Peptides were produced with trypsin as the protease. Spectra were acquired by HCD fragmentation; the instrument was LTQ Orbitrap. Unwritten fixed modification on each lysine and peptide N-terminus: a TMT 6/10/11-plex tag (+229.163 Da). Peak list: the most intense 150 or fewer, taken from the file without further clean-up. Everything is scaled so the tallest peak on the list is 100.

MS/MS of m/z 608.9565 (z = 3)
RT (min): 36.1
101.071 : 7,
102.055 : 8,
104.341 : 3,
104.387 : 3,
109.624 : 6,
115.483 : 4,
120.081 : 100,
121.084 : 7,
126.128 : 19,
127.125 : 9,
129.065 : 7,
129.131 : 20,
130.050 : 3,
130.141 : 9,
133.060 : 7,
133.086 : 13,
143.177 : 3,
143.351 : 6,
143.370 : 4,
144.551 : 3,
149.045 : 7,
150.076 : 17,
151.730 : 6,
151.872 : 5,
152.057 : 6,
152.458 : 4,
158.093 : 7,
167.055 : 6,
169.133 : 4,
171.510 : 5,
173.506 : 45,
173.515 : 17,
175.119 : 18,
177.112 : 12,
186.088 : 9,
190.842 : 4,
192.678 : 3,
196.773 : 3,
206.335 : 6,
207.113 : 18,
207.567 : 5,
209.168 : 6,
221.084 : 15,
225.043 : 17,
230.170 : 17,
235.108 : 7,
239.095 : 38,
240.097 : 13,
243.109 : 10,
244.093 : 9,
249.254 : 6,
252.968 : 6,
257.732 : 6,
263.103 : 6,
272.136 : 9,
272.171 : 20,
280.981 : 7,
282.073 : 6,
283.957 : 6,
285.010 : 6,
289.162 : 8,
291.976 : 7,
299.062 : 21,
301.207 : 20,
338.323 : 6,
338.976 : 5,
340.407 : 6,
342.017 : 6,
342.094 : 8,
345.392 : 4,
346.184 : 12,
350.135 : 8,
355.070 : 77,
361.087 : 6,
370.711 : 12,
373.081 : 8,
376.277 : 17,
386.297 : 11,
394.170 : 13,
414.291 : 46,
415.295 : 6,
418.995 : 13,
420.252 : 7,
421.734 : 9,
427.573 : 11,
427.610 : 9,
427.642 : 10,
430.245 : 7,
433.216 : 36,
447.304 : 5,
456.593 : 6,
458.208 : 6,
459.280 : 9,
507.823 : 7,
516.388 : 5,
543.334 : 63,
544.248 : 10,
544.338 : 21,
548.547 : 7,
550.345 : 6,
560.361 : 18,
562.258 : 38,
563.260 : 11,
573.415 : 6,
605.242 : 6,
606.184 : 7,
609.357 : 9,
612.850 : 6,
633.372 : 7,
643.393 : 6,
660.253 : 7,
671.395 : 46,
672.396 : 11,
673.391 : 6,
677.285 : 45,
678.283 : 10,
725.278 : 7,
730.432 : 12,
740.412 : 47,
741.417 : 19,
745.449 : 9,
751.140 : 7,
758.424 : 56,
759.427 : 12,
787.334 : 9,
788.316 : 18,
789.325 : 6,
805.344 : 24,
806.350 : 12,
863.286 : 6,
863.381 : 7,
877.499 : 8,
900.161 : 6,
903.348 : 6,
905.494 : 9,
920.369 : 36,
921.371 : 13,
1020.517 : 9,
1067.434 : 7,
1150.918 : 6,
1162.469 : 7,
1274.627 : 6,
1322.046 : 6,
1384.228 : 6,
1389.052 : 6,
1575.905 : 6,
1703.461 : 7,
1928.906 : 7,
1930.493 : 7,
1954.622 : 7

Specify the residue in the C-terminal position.
It is arginine (R).

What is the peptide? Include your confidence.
{"AIEQSFDQDESGNR": 0.99}

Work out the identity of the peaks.
175.119 = y_1; 289.162 = y_2; 346.184 = y_3; 433.216 = y_4; 562.258 = y_5; 677.285 = y_6; 805.344 = y_7; 920.369 = y_8; 1067.434 = y_9; 301.207 = b_1; 414.291 = b_2; 543.334 = b_3; 671.395 = b_4; 758.424 = b_5; 905.494 = b_6; 1020.517 = b_7; 158.093 = y_1-NH3; 272.136 = y_2-NH3; 544.248 = y_5-H2O; 660.253 = y_6-NH3; 787.334 = y_7-H2O; 788.316 = y_7-NH3; 394.170 = y_7-H2O 2+; 903.348 = y_8-NH3; 740.412 = b_5-H2O; 386.297 = a_2; 643.393 = a_4; 730.432 = a_5; 877.499 = a_6; 207.113 = SF-CO internal; 235.108 = SF internal; 244.093 = DQ internal; 263.103 = FD internal; 350.135 = SFD internal; 101.071 = Q immonium; 102.055 = E immonium; 120.081 = F immonium; 230.170 = cleaved tag; 126.128 = reporter ion; 127.125 = reporter ion; 129.131 = reporter ion; 130.141 = reporter ion; 121.084 = F immonium isotope; 415.295 = b_2 isotope; 544.338 = b_3 isotope; 563.260 = y_5 isotope; 672.396 = b_4 isotope; 678.283 = y_6 isotope; 741.417 = b_5-H2O isotope; 759.427 = b_5 isotope; 789.325 = y_7-NH3 isotope; 806.350 = y_7 isotope; 921.371 = y_8 isotope